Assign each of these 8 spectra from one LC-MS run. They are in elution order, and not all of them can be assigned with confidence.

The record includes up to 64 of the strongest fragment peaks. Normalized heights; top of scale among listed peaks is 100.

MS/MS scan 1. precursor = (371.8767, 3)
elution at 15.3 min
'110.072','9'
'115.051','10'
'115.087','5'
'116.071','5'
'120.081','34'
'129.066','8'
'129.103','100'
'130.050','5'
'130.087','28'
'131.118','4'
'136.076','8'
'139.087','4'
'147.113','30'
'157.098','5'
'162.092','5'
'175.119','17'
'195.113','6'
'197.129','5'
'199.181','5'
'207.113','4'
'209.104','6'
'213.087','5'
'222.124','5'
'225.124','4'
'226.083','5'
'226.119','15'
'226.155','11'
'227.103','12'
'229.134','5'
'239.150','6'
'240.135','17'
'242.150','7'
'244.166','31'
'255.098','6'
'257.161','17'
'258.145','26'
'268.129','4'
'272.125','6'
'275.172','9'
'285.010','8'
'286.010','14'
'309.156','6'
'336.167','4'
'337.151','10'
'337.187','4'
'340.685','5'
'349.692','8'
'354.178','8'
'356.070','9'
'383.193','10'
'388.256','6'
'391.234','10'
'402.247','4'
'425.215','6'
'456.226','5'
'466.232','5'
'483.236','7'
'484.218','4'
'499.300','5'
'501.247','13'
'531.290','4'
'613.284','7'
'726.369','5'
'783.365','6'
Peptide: SPSPPTLMRK [55%] or KEGAAGTPRAR [5%]
The fragments do not clearly separate these candidates.
Peak annotations (best match):
m/z 129.103: y1-H2O
m/z 130.087: y1-NH3
m/z 147.113: y1
m/z 157.098: a2
m/z 272.125: b3
m/z 466.232: b5

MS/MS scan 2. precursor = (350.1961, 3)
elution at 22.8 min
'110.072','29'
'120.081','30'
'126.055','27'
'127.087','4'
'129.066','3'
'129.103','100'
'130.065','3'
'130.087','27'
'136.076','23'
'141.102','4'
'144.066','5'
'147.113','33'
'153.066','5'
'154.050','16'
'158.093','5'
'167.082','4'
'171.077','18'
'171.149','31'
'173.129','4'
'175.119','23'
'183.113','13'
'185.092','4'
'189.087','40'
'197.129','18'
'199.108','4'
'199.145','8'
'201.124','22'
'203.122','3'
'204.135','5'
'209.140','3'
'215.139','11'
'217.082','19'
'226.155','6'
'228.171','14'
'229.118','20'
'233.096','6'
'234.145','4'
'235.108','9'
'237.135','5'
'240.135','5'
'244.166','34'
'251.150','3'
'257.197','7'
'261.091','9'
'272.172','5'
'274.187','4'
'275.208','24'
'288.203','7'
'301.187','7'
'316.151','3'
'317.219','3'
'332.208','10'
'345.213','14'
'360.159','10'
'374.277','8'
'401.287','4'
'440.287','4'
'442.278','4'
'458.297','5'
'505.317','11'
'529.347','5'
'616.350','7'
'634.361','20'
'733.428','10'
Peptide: SEVVEMVKK [99%]
Calculated mass: 1047.5634 Da
Explained intensity: 38%
Protein's organism: Mus musculus
Peak annotations:
m/z 129.103: y1-H2O
m/z 130.087: y1-NH3
m/z 147.113: y1
m/z 189.087: a2
m/z 217.082: b2
m/z 257.197: y2-H2O
m/z 275.208: y2
m/z 316.151: b3
m/z 360.159: int VEM
m/z 374.277: y3
m/z 505.317: y4
m/z 616.350: y5-H2O
m/z 634.361: y5
m/z 733.428: y6

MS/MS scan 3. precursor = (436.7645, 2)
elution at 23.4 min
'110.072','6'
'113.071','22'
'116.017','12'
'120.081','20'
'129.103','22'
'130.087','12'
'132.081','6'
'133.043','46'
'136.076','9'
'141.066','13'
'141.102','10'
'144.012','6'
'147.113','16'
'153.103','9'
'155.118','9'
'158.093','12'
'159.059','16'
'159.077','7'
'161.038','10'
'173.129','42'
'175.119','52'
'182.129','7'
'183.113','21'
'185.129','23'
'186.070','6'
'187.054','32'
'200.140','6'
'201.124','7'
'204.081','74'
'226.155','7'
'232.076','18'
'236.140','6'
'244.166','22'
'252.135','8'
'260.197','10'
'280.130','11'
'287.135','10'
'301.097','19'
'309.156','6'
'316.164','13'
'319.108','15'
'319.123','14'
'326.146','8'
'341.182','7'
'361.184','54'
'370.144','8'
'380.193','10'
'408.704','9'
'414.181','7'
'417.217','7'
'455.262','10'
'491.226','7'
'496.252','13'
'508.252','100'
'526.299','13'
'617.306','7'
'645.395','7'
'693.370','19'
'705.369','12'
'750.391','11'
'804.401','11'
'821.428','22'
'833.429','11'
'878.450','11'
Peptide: QVTNAVLK [90%]
Calculated mass: 871.5127 Da
Explained intensity: 8%
Protein's organism: Mus musculus
Peak annotations:
m/z 129.103: y1-H2O
m/z 130.087: y1-NH3
m/z 147.113: y1
m/z 200.140: a2
m/z 260.197: y2
m/z 496.252: b5-H2O
m/z 645.395: y6

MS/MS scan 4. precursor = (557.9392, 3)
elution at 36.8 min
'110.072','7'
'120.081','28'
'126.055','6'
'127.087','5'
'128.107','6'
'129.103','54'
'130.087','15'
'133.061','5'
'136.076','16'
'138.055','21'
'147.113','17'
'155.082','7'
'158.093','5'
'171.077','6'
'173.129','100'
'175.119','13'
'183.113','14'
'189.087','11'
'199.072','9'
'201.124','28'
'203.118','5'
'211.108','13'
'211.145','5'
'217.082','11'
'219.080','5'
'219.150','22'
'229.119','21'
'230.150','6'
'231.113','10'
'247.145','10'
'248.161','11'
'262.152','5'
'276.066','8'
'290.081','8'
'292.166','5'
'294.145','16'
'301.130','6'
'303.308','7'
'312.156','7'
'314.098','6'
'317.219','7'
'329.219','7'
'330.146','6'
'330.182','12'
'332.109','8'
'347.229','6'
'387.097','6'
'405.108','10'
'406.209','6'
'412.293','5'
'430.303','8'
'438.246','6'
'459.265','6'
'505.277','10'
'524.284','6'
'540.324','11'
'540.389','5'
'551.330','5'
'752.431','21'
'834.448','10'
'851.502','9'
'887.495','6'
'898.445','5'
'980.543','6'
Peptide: SLSEDC[Carbamidomethyl]EVGGYKVTK [99%]
Calculated mass: 1670.7822 Da
Explained intensity: 46%
Protein's organism: Mus musculus
Peak annotations:
m/z 129.103: y1-H2O
m/z 130.087: y1-NH3
m/z 136.076: Imm-Y
m/z 147.113: y1
m/z 173.129: a2
m/z 183.113: b2-H2O
m/z 201.124: b2
m/z 230.150: y2-H2O
m/z 248.161: y2
m/z 314.098: int SED-H2O
m/z 329.219: y3-H2O
m/z 332.109: int SED
m/z 347.229: y3
m/z 387.097: int EDC[Carbamidomethyl]-H2O
m/z 405.108: int EDC[Carbamidomethyl]
m/z 406.209: int GGYK
m/z 752.431: y7
m/z 851.502: y8
m/z 980.543: y9

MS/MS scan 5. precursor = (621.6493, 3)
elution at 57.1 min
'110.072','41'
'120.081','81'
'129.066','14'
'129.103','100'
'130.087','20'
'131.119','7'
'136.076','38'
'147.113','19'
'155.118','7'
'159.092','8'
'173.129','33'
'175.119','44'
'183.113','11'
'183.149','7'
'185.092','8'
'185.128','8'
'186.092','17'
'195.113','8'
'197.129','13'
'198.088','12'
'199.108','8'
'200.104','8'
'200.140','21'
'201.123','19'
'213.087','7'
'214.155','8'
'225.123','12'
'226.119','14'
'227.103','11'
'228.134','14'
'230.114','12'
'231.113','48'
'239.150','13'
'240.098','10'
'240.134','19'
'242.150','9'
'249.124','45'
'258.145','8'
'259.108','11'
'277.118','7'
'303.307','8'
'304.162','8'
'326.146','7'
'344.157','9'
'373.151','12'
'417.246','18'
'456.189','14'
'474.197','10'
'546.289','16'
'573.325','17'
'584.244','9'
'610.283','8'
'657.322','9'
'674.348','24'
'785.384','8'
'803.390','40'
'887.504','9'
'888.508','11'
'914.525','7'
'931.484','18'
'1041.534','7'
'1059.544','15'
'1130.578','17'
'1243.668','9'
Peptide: EFNTQLAQKEQELER [99%]
Calculated mass: 1861.9170 Da
Explained intensity: 38%
Protein's organism: Mus musculus
Peak annotations:
m/z 120.081: Imm-F
m/z 175.119: y1
m/z 249.124: a2
m/z 259.108: b2-H2O
m/z 277.118: b2
m/z 304.162: y2
m/z 326.146: int NTQ-H2O
m/z 344.157: int NTQ
m/z 373.151: b3-H2O
m/z 417.246: y3
m/z 474.197: b4-H2O
m/z 546.289: y4
m/z 657.322: y5-NH3
m/z 674.348: y5
m/z 785.384: y6-H2O
m/z 803.390: y6
m/z 931.484: y7
m/z 1041.534: y8-H2O
m/z 1059.544: y8
m/z 1130.578: y9
m/z 1243.668: y10

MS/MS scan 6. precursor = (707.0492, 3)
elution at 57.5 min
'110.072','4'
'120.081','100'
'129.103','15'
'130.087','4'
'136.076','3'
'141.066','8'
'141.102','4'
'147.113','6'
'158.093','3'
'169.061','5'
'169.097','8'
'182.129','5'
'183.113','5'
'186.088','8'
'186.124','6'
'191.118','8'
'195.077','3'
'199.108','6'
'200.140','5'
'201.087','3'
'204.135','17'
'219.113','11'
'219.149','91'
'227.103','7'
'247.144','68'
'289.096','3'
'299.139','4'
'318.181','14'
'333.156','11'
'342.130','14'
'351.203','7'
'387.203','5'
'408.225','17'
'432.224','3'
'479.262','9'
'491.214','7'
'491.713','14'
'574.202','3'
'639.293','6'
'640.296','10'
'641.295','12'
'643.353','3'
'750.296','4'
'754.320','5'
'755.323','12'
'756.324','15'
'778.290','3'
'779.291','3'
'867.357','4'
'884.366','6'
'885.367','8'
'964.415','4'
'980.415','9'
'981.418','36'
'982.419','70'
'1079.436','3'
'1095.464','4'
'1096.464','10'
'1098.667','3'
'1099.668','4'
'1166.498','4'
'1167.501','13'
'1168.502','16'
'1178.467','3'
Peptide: QVAEAQAAHDGVQKEVLGLR [60%]
Peak annotations:
m/z 110.072: Imm-H
m/z 158.093: y1-NH3
m/z 200.140: a2
m/z 1098.667: y10
m/z 1099.668: y10 13C
Probable second peptide in the scan: VFANPEDC[Carbamidomethyl]AGFGK (2+, m/z 706.32): y1 147.113, y2 204.135, b2 247.144, b3 318.181, y3 351.203, y4 408.225, b4 432.224, y5 479.262, y6 639.293, y7 754.320, y9 980.415

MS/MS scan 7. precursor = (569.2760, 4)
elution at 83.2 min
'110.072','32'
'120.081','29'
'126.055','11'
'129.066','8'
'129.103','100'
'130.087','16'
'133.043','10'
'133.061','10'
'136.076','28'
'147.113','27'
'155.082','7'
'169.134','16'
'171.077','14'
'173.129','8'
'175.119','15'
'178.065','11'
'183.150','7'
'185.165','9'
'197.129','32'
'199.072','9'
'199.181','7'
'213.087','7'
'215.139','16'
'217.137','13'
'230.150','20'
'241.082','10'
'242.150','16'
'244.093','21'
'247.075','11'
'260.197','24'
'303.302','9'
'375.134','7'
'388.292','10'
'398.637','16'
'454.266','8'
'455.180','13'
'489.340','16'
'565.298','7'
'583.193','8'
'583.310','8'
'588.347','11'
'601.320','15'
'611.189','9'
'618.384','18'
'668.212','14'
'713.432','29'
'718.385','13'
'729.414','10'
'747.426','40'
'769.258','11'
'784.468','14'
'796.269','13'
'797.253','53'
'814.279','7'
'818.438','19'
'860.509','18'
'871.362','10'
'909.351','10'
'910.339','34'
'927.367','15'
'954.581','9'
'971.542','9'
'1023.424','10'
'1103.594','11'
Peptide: QSDC[Carbamidomethyl]HGEIIMDQLEETKLK [99%]
Calculated mass: 2273.0668 Da
Explained intensity: 59%
Protein's organism: Mus musculus
Peak annotations:
m/z 110.072: Imm-H
m/z 129.103: y1-H2O
m/z 130.087: y1-NH3
m/z 133.043: Imm-C(cam)
m/z 147.113: y1
m/z 199.072: b2-NH3
m/z 230.150: int TK
m/z 242.150: int QL
m/z 244.093: int DQ
m/z 247.075: int MD
m/z 260.197: y2
m/z 375.134: int MDQ
m/z 388.292: y3
m/z 398.637: b7-H2O 2+
m/z 455.180: b8-H2O 2+
m/z 489.340: y4
m/z 611.189: b5-NH3
m/z 618.384: y5
m/z 668.212: b6-NH3
m/z 729.414: y6-H2O
m/z 747.426: y6
m/z 796.269: b7-H2O
m/z 797.253: b7-NH3
m/z 814.279: b7
m/z 860.509: y7
m/z 909.351: b8-H2O
m/z 910.339: b8-NH3
m/z 927.367: b8
m/z 971.542: y8-NH3
m/z 1023.424: b9-NH3
m/z 1103.594: y9

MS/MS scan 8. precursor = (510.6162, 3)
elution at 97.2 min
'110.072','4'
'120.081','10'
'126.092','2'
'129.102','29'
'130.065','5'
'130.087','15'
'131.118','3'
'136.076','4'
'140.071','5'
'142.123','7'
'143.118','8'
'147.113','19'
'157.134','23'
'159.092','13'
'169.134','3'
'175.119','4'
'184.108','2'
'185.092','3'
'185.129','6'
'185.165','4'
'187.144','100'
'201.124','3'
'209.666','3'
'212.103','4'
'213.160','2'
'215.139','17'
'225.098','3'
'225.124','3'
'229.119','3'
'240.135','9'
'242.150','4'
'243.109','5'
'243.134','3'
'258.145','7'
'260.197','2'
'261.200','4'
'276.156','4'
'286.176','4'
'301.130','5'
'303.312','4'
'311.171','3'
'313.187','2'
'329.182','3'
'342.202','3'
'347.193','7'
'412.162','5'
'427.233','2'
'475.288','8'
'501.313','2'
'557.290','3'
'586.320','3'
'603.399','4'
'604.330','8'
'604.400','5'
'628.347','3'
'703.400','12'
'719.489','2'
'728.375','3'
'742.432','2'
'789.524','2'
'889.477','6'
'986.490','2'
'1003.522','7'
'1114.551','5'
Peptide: TLAIQNWVEKAEK [99%]
Calculated mass: 1528.8249 Da
Explained intensity: 71%
Protein's organism: Mus musculus
Peak annotations:
m/z 129.102: y1-H2O
m/z 130.087: y1-NH3
m/z 147.113: y1
m/z 157.134: int LA-CO
m/z 159.092: Imm-W
m/z 185.129: int LA
m/z 187.144: a2
m/z 201.124: int VE-CO
m/z 215.139: b2
m/z 229.119: int VE
m/z 242.150: int IQ
m/z 243.109: int QN
m/z 258.145: y2-H2O
m/z 276.156: y2
m/z 286.176: b3
m/z 301.130: int NW
m/z 313.187: int AIQ
m/z 329.182: y3-H2O
m/z 347.193: y3
m/z 427.233: int AIQN
m/z 475.288: y4
m/z 557.290: y9-H2O 2+
m/z 586.320: y5-H2O
m/z 604.330: y5
m/z 703.400: y6
m/z 889.477: y7
m/z 986.490: y8-NH3
m/z 1003.522: y8
m/z 1114.551: y9-NH3

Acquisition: The sample originates from Mus musculus. Proteomic comparison of isolated lung alveolar type 2 cells from postnatal day 21 mice. Mice carry the surfactant protein C I73T knock-in mutation, with or without AT2-specific Emc3 deletion, and are compared with controls. The aim is to see how Emc3 loss changes the proteome altered by the mutation. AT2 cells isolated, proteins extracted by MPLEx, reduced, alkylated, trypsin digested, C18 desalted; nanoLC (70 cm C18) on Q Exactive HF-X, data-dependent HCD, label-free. Sample conditions: strain: C57BL/6J; material: isolated lung alveolar type 2 cells; genotype: wild type (WT/CreERT). Digestion enzyme: trypsin. Ions fragmented via HCD.